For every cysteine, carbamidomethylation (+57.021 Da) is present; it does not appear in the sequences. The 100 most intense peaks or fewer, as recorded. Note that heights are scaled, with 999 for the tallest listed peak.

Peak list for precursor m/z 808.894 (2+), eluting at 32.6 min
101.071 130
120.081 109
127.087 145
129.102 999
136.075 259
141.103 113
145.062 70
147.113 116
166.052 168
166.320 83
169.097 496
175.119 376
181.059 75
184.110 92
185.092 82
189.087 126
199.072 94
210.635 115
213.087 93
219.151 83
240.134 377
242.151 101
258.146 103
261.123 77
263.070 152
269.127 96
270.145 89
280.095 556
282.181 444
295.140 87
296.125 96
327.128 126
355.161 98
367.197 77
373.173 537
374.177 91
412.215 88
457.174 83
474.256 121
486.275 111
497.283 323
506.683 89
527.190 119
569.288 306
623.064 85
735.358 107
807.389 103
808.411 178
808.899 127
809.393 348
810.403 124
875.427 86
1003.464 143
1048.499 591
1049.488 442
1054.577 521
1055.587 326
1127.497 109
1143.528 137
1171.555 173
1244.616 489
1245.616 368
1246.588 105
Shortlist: {"KEDPVPSEPAAPATSV and a sodium ion in place of a proton (+21.982 Da), position not fixed by the fragments": 0.40}
Precursor neutral mass: 1615.773 Da
Fragment annotation: 240.13 -> b2-H2O; 258.15 -> b2; 270.15 -> int. PAT; 355.16 -> b3-H2O; 373.17 -> b3; 374.18 -> b3 isotope; 474.26 -> y5; 569.29 -> b5; 735.36 -> b7-H2O; 808.90 -> precursor^2; 1048.50 -> y11; 1143.53 -> b11; 1244.62 -> y13; 1245.62 -> y13 isotope

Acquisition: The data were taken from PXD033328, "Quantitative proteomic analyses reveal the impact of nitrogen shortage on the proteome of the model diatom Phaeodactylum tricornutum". Sample species: Phaeodactylum tricornutum. Sample details: strain: Pt1 CCMP2561; material: cells; time: 7 days. Digestion was done with trypsin. Precursors were fragmented using HCD; instrument: Q Exactive HF.